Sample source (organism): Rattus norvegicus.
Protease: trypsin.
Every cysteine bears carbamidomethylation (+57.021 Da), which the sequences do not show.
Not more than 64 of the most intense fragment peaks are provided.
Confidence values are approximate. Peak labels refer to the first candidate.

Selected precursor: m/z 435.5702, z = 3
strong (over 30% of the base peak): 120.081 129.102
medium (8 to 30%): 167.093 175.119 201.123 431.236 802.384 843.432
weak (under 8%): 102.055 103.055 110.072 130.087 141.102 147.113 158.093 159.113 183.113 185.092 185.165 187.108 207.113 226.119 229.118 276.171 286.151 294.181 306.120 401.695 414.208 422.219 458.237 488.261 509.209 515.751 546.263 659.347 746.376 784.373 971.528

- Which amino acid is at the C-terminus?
  Arginine, R.

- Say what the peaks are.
  y1 at 175.119, y3 at 431.236, y4 at 546.263, y5 at 659.347, y6 at 746.376, y7 at 843.432, y7++ at 422.219, y8 at 971.528, b2 at 187.108, y1-NH3 at 158.093, y2-NH3 at 286.151, y3-NH3 at 414.208, a2 at 159.113, immonium F at 120.081

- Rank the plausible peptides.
  VSFKPSLDQQR, probability 99%

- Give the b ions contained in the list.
  b2.

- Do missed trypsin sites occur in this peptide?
  No missed cleavages.